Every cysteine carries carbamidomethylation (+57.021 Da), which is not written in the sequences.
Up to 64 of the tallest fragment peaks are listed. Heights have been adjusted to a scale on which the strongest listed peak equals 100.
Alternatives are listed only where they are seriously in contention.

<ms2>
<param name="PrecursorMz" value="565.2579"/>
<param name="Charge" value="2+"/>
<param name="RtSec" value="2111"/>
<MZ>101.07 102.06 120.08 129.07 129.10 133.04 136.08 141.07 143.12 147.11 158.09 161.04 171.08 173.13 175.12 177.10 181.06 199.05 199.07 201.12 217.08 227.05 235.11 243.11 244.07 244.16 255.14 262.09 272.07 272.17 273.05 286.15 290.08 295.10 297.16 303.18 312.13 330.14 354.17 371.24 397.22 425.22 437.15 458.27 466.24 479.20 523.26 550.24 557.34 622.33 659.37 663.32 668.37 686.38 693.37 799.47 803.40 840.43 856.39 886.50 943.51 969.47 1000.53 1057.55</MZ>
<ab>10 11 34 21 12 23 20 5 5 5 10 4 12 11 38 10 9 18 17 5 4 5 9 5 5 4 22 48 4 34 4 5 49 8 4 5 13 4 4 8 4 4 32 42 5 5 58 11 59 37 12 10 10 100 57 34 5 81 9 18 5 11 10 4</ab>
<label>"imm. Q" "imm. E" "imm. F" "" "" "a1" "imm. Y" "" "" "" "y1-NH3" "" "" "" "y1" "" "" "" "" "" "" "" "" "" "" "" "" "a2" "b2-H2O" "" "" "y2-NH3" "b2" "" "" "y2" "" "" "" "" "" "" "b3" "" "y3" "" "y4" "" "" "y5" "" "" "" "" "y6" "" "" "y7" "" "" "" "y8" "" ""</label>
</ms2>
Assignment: CEFAVGYQR
Assignment confidence: confident, 99%
Also possible: none
Chemical formula: C49H72N14O15S | Intensity explained: 47% | Bond coverage: 8 of 8 | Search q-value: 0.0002 | Protein's organism: Mus musculus | Neutral mass: 1128.501 Da
Probable co-eluting peptide: AGGGSIEVSVPR (2+), giving b2 129.07, b4 243.11, y2 272.17, b5 330.14, y3 371.24, y4 458.27, y5 557.34, y6 686.38, y7 799.47, y8 886.50, y9 943.51, y10 1000.53

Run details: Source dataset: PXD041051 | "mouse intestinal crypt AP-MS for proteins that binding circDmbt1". The sample was taken from Mus musculus. Conditions of this sample: material: intestinal crypt protein extract; treatment: circDmbt1 RNA probe pull-down; extract: biotin RNA probe pull-down eluate. Digestion of the proteins employed trypsin. Instrument: Q Exactive (fragmentation by HCD).